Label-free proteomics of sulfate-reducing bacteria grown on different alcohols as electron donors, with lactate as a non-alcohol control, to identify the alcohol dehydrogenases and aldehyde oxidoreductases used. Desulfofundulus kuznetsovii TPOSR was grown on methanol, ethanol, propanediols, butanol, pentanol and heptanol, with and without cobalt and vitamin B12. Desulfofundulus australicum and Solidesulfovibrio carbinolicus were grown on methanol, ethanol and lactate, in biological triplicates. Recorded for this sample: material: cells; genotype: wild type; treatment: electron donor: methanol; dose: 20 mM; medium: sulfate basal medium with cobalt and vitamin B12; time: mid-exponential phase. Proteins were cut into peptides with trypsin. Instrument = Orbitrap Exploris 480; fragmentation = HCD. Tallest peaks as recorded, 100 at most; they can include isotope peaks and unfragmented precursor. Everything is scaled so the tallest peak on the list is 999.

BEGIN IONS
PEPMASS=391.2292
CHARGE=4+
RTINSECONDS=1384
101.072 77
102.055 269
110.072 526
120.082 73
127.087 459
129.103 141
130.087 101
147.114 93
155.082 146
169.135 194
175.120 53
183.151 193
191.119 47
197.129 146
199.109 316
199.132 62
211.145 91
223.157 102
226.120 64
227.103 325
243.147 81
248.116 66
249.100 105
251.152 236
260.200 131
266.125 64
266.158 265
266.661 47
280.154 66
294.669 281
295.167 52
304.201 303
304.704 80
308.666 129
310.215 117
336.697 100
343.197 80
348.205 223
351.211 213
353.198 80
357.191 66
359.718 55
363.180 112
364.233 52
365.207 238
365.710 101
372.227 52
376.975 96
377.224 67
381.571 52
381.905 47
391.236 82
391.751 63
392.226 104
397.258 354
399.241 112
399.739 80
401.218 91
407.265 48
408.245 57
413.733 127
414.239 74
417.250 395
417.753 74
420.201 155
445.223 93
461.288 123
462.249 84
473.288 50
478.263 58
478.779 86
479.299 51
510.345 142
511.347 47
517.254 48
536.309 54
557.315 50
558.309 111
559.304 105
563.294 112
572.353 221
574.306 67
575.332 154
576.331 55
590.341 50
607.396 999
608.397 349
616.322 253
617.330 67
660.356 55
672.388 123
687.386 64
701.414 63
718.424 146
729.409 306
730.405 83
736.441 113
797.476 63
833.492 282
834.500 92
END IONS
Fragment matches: 147.114 [y1 +K] | 260.200 [y2 +L] | 397.258 [y3 +H] | 199.132 [y3²⁺] | 510.345 [y4 +L] | 607.396 [y5 +P] | 304.201 [y5²⁺] | 736.441 [y6 +E] | 833.492 [y7 +P] | 417.250 [y7²⁺] | 381.571 [y10³⁺ +PVL] | 376.975 [y13⁴⁺ +PQH] | 155.082 [b2 +GP] | 420.201 [b4 +QH] | 517.254 [b5 +P] | 616.322 [b6 +V] | 308.666 [b6²⁺] | 729.409 [b7 +L] | 365.207 [b7²⁺] | 413.733 [b8²⁺ +P] | 129.103 [y1-H2O] | 130.087 [y1-NH3] | 718.424 [y6-H2O] | 359.718 [y6-H2O²⁺] | 408.245 [y7-H2O²⁺] | 127.087 [a2] | 701.414 [a7] | 169.135 [PV-CO internal] | 183.151 [LP-CO internal] | 197.129 [PV internal] | 199.109 [PE-CO internal] | 211.145 [LP internal] | 223.157 [LH-CO internal] | 226.120 [PQ internal] | 227.103 [PE internal] | 251.152 [LH internal] | 266.125 [QH internal] | 310.215 [PVL internal] | 348.205 [PLH internal] | 363.180 [PQH internal] | 407.265 [PVLP internal] | 461.288 [PLHL internal] | 462.249 [QHPV internal] | 536.309 [PVLPE internal] | 559.304 [PQHPV internal] | 672.388 [PQHPVL internal] | 687.386 [PEPLHL internal] | 101.072 [imm Q] | 102.055 [imm E] | 110.072 [imm H] | 304.704 [y5²⁺ M+1] | 365.710 [b7²⁺ M+1] | 377.224 [y13⁴⁺ M+1] | 381.905 [y10³⁺ M+1] | 414.239 [b8²⁺ M+1] | 417.753 [y7²⁺ M+1] | 511.347 [y4 M+1] | 608.397 [y5 M+1] | 617.330 [b6 M+1] | 834.500 [y7 M+1]
First choice: GPQHPVLPEPLHLK [very high, 99%]
Theoretical neutral mass: 1560.8776 Da; Bond coverage: 12 of 13; Source protein: NADH-quinone oxidoreductase subunit D (C3Y92_19015, A0A4P6HQX4); Position in protein: 9-22; Measured neutral mass: 1560.888 Da; Specificity: one end was not made by the enzyme; Residues whose order the peaks leave open: Q3-H4